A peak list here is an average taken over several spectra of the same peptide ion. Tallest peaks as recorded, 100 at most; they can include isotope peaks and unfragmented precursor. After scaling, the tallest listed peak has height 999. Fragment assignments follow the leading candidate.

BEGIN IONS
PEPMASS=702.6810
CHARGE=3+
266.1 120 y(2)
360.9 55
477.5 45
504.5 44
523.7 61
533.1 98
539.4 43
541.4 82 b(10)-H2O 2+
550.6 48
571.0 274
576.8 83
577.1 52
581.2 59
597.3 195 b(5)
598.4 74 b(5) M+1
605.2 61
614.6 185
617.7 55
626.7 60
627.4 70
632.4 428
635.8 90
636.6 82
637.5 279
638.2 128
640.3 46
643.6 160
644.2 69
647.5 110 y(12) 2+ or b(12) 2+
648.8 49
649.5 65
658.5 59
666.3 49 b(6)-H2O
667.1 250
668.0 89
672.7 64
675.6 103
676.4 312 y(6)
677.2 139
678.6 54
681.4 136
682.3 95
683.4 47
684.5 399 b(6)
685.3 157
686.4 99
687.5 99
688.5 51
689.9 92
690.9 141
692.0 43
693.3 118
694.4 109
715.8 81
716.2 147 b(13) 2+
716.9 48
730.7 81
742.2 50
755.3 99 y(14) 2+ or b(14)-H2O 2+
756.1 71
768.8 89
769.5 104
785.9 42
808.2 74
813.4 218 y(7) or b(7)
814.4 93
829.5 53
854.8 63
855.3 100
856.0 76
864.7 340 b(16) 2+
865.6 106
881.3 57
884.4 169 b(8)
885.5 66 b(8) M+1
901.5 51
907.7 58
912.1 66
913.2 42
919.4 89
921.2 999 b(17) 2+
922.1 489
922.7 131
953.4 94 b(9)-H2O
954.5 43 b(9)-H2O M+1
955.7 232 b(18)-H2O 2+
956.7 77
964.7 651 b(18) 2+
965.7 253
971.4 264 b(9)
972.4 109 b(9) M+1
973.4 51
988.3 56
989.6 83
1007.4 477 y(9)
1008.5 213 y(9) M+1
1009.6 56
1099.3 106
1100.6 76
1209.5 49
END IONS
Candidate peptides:
1. VERPDSEASKPPHPSLLSC(cam) [very strong]
Mods: carbamidomethylation on C19 | Formula: C89H144N26O31S | Calculated mass: 2105.0212 Da | Cleavages seen: 9 of 18 | Protein match: ATPase family AAA domain-containing protein 3A (Atad3a, Q3KRE0) | Order not shown by the fragments: V1-D5, E7-A8, P11-H13, P14-L16

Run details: Material from Rattus norvegicus was analysed. Fragmentation type: CID. Expect fragment mass errors of up to 0.5 m/z.